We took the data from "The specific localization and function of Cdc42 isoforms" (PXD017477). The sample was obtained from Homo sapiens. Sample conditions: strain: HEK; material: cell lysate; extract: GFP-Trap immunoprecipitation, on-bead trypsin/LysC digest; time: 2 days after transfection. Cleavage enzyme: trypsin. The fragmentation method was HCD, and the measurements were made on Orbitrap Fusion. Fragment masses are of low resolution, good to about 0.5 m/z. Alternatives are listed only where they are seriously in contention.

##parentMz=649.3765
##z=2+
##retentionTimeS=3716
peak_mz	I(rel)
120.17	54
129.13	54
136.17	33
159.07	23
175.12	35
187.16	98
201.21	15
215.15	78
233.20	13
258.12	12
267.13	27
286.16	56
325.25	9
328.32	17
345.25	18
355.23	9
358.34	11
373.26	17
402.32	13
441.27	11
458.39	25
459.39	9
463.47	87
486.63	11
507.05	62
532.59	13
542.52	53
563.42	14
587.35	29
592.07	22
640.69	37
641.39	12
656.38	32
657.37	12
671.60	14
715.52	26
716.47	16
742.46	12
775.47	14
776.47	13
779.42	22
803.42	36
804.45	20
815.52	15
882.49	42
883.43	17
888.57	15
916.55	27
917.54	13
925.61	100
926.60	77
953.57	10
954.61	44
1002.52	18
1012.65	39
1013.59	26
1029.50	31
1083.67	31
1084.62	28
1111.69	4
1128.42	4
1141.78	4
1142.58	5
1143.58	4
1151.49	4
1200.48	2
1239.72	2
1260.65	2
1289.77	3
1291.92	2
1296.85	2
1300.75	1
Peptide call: DVASPLKELGLR
P(correct): 99%
Lower-ranked matches: none
Modifications: none; Formula: C57H100N16O18; Monoisotopic mass: 1296.7402 Da; Mass error: -1.3 ppm; Bonds covered: 9 of 11; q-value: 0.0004; Observed mass: 1296.738 Da; Order not fixed by the main ion series: P5-L6, G10-L11
Peak assignments: 175.12 y1, 345.25 y3, 458.39 y4, 587.35 y5, 715.52 y6, 358.34 y6++, 925.61 y8, 463.47 y8++, 1012.65 y9, 507.05 y9++, 1083.67 y10, 542.52 y10++, 592.07 y11++, 215.15 b2, 286.16 b3, 373.26 b4, 953.57 b9, 441.27 y4-NH3, 355.23 b4-H2O, 187.16 a2, 258.12 a3, 640.69 parent-H2O++, 459.39 y4 M+1, 716.47 y6 M+1, 1013.59 y9 M+1